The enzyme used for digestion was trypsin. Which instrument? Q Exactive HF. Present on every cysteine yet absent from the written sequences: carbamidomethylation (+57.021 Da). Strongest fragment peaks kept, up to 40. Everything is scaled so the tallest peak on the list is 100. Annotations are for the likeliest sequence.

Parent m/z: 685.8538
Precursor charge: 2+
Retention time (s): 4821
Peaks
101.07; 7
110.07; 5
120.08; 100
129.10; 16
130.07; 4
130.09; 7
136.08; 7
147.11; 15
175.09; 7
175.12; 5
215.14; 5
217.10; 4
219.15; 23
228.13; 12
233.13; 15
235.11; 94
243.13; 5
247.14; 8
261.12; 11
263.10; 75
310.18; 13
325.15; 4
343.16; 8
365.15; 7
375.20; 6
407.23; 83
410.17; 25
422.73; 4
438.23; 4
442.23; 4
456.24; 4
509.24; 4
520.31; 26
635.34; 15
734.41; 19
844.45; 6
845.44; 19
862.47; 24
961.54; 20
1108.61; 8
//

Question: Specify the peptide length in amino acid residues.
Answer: Residues: 11.

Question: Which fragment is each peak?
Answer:
ion	m/z
y1 +K	147.11
y2 +Y	310.18
y3 +P	407.23
y4 +L	520.31
y5 +D	635.34
y6 +V	734.41
y7 +Q	862.47
y8 +V	961.54
y9 +F	1108.61
b2 +DF	263.10
b3 +F	410.17
b4 +V	509.24
y1-H2O	129.10
y1-NH3	130.09
y7-H2O	844.45
y7-NH3	845.44
y7-H2O^2+	422.73
a2	235.11
internal-FV-CO	219.15
internal-VQ	228.13
internal-PY-CO	233.13
internal-FV	247.14
internal-PY	261.12
internal-QVD	343.16
internal-FVQ	375.20
internal-VQVD	442.23
internal-QVDL	456.24
Imm-Q	101.07
Imm-F	120.08
Imm-Y	136.08

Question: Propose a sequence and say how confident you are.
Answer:
  DFFVQVDLPYK	99%